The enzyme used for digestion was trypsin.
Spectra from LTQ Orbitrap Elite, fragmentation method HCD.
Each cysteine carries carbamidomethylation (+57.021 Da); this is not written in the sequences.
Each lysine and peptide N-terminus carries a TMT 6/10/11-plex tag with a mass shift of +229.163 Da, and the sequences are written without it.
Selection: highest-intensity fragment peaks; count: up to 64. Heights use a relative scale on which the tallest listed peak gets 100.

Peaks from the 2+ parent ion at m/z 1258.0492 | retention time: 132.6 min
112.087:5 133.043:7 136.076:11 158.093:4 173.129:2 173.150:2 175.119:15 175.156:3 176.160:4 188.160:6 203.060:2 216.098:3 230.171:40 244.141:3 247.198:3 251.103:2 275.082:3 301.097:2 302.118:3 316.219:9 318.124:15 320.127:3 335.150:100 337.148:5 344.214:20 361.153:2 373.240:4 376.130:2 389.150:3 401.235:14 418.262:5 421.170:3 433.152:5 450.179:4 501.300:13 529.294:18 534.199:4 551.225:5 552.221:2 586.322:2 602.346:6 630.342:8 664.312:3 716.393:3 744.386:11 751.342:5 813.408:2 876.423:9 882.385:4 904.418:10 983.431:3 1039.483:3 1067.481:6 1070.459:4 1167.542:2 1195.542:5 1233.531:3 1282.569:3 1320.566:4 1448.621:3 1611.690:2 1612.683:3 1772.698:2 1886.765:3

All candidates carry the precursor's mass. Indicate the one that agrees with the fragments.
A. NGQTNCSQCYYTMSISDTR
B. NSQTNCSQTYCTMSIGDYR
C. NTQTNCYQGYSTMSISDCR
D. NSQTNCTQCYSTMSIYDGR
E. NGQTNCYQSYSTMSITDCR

Answer: E (NGQTNCYQSYSTMSITDCR). Number of matched b and y ions: 8 for A, 2 for B, 4 for C, 2 for D and 22 for E.

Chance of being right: 99%
Assigned peaks: 112.087 -> imm R-NH3 | 133.043 -> imm C(cam) | 136.076 -> imm Y | 158.093 -> y1-NH3 | 175.119 -> y1 | 216.098 -> internal-TN | 230.171 -> cleaved tag | 251.103 -> internal-SY | 275.082 -> internal-NC | 302.118 -> internal-STM-H2O | 316.219 -> a1 | 318.124 -> y2-NH3 | 320.127 -> internal-STM | 335.150 -> y2 | 344.214 -> b1 | 373.240 -> a2 | 376.130 -> internal-TNC | 401.235 -> b2 | 433.152 -> y3-NH3 | 450.179 -> y3 | 501.300 -> a3 | 529.294 -> b3 | 534.199 -> y4-NH3 | 551.225 -> y4 | 602.346 -> a4 | 630.342 -> b4 | 664.312 -> y5 | 716.393 -> a5 | 744.386 -> b5 | 751.342 -> y6 | 876.423 -> a6 | 882.385 -> y7 | 904.418 -> b6 | 983.431 -> y8 | 1039.483 -> a7 | 1067.481 -> b7 | 1070.459 -> y9 | 1167.542 -> a8 | 1195.542 -> b8 | 1233.531 -> y10 | 1282.569 -> b9 | 1320.566 -> y11 | 1448.621 -> y12 | 1611.690 -> y13 | 1612.683 -> y13 isotope